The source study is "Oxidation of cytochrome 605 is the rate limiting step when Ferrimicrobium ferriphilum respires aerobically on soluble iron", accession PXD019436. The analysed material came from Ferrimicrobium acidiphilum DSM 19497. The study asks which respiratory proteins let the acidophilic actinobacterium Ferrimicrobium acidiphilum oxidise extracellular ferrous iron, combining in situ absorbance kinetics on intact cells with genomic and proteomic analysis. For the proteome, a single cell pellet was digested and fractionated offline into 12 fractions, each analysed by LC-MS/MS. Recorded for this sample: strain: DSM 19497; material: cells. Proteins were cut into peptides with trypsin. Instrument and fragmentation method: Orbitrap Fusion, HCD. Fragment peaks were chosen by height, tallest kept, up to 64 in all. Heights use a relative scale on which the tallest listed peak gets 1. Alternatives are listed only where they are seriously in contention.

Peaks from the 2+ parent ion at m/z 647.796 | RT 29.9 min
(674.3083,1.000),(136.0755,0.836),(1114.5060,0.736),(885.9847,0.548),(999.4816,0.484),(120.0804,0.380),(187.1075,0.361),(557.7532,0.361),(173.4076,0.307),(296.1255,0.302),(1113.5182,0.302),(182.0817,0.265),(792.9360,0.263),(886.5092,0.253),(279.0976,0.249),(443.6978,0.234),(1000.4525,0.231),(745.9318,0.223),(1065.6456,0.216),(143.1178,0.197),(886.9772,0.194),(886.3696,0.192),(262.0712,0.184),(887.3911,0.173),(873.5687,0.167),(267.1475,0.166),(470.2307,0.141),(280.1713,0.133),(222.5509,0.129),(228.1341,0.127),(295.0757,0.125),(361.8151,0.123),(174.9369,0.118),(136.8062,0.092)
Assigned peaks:
| m/z | ion |
|---|---|
| 182.0817 | y1 |
| 296.1255 | y2 |
| 1000.4525 | y8 |
| 674.3083 | b5 |
| 443.6978 | b7^2+ |
| 999.4816 | b8 |
| 1113.5182 | b9 |
| 279.0976 | y2-NH3 |
| 267.1475 | a2 |
| 228.1341 | internal LN |
| 120.0804 | imm F |
| 136.0755 | imm Y |
Best hit: FFNHQPDLNY
Probability: 99%
Chemical formula: C61H79N15O17
Calculated mass: 1293.5778 Da
Intensity explained: 47%
Taxon: Ferrimicrobium acidiphilum
Measured neutral mass: 1293.577 Da
Peptide ends: one end was not made by the enzyme